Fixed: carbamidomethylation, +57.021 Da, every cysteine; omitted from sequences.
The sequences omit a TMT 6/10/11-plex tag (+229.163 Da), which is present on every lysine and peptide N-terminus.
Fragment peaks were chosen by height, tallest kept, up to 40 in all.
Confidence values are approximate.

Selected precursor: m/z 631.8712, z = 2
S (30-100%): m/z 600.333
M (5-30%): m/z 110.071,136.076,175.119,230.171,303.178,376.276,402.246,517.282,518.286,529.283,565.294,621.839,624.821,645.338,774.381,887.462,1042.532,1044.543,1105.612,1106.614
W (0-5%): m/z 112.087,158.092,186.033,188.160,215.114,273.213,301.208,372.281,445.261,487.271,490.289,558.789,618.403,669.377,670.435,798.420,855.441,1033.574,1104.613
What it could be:
1. AASADEIK (fairly high, 90%)
Modifications: only the fixed ones
Elemental formula: C49[13C]8H97N11[15N]2O18
Monoisotopic mass: 1261.7284 Da
Mass error: -0.4 ppm
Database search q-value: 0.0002
Protein: Heat shock protein DnaJ-like (Synpcc7942_1789, Q31MA0)
Position in protein: 18-25
Organism: Synechococcus elongatus
Precursor neutral mass: 1261.728 Da
Stretches of unproven order: A2-D5
Assignments: intact tag = 230.171, a1 = 273.213, b1 = 301.208, y1 = 376.276, y3 = 618.403, b5 = 645.338, b6 = 774.381, b7 = 887.462

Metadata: Sample origin: Synechococcus elongatus PCC 7942 = FACHB-805. Experimental condition: strain: PCC 7942; time: dawn; extract: soluble supernatant fraction. Proteins were proteolysed with trypsin. Which instrument and fragmentation? Orbitrap Fusion Lumos and HCD.